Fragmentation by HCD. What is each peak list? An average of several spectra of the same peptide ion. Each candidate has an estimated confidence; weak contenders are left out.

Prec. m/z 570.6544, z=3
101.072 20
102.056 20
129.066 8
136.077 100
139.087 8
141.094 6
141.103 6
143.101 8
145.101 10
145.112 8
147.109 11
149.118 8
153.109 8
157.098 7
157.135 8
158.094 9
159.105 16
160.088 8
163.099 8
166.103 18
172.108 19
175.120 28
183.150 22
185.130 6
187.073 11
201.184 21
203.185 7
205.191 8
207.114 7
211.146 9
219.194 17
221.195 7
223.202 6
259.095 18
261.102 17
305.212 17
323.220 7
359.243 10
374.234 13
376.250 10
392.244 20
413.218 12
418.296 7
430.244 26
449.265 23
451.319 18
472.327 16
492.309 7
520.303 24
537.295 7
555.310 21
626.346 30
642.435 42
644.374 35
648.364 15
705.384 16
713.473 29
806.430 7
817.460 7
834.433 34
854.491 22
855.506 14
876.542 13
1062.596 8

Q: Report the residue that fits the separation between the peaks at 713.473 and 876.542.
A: Observed difference: 163.069. Matching residue: tyrosine (Y). Residue mass: 163.063.

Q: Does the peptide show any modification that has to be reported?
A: Yes - an iTRAQ 8-plex tag on the N-terminus.

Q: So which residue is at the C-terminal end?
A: R (arginine).

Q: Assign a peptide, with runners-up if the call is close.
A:
- [iTRAQ8plex]-SGAQGEYAGLLAIR 0.99

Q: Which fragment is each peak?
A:
136.08  immonium Y
642.44  y6
834.43  b6
713.47  y7
175.12  y1
520.30  b3
449.27  b2
102.06  immonium E
392.24  b1
101.07  immonium Q
305.21  whole tag
705.38  b5
472.33  y4
648.36  b4
876.54  y8
187.07  internal-GE
359.24  y3
158.09  y1-17
157.14  internal-LA-28
129.07  internal-GA
1062.60  y10
492.31  a3
806.43  a6
185.13  internal-LA

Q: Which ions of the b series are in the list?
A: b1, b2, b3, b4, b5 and b6.